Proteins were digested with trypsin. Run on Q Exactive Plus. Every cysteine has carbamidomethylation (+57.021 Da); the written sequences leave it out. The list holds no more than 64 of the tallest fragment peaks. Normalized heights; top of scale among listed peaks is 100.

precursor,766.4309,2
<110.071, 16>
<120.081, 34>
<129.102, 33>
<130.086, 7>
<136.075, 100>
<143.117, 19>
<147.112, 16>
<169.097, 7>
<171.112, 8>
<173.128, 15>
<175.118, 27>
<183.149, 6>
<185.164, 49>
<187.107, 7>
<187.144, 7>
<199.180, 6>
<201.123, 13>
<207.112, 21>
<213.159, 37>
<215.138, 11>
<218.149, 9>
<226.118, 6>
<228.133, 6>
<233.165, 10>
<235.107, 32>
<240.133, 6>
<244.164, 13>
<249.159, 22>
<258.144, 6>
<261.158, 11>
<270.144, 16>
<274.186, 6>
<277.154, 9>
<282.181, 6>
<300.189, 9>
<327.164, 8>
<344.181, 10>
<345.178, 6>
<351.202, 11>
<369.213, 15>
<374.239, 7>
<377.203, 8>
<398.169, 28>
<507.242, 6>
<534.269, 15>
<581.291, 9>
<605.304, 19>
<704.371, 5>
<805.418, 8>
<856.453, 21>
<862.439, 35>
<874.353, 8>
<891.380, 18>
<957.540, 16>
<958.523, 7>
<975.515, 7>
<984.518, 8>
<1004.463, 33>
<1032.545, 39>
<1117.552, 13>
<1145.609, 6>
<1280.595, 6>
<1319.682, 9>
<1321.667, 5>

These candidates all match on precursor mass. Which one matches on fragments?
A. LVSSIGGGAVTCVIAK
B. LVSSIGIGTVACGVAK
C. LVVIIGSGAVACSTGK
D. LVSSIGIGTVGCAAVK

B (LVSSIGIGTVACGVAK).

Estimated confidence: 99%
Peak identities:
129.102 → y1-H2O
130.086 → y1-NH3
147.112 → y1
185.164 → a2
201.123 → y2-NH3
213.159 → b2
218.149 → y2
228.133 → int GIG
240.133 → int SIG-H2O
258.144 → int SIG
282.181 → b3-H2O
300.189 → b3
345.178 → int SSIG
369.213 → b4-H2O
374.239 → y4
534.269 → y5
605.304 → y6
704.371 → y7
805.418 → y8
862.439 → y9
975.515 → y10
1032.545 → y11
1319.682 → y14